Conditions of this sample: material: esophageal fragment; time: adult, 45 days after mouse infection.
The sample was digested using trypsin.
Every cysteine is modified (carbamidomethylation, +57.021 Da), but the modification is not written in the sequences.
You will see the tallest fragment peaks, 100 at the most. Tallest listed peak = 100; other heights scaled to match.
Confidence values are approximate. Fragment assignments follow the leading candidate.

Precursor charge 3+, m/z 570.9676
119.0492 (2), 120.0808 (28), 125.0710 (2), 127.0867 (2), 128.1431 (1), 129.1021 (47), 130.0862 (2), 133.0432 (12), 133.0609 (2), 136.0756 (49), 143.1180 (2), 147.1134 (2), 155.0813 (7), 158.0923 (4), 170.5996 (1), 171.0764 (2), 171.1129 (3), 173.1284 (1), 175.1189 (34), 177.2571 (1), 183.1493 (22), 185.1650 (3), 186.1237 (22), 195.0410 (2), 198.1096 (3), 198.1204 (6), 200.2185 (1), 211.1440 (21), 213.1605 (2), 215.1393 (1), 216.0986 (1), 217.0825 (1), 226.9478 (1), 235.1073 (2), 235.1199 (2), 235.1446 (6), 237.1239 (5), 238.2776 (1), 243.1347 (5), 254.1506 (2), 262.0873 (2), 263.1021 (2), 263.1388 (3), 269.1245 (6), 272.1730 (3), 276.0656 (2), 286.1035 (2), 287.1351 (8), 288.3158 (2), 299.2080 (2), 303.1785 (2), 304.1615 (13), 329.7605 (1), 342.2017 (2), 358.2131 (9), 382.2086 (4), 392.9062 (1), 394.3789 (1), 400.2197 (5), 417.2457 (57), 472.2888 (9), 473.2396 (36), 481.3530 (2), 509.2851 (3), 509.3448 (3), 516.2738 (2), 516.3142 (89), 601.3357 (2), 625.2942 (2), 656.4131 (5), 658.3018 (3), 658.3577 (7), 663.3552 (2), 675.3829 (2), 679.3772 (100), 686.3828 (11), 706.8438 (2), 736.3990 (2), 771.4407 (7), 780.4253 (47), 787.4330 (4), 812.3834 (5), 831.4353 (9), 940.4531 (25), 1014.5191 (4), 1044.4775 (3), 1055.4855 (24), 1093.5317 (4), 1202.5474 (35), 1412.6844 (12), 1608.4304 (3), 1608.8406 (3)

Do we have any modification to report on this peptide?
No modification to report.

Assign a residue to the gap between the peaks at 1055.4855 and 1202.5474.
The two peaks differ by 147.0619; this matches phenylalanine (F), residue mass 147.0684.

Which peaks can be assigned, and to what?
175.12	y1 +R
304.16	y2 +E
417.25	y3 +L
516.31	y4 +V
679.38	y5 +Y
780.43	y6 +T
940.45	y7 +C
1055.49	y8 +D
1202.55	y9 +F
1412.68	y11 +PL
706.84	y11(2+)
171.11	b2 +IG
299.21	b3 +K
509.34	b5 +PL
656.41	b6 +F
771.44	b7 +D
158.09	y1-NH3
287.14	y2-NH3
400.22	y3-NH3
143.12	a2
481.35	a5
183.15	internal PL-CO
185.17	internal VL-CO
186.12	internal GK
211.14	internal PL
213.16	internal VL
215.14	internal LE-CO
235.11	internal FD-CO
235.14	internal YV-CO
243.13	internal LE
262.09	internal CT
263.10	internal FD
263.14	internal YV
276.07	internal DC
342.20	internal VLE
358.21	internal PLF
473.24	internal PLFD
120.08	immonium F
133.04	immonium C(cam)
136.08	immonium Y

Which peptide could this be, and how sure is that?
IGKPLFDCTYVLER
Estimated confidence: firm

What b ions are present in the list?
b2, b3, b5, b6 and b7.

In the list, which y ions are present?
y1, y2, y3, y4, y5, y6, y7, y8, y9 and y11.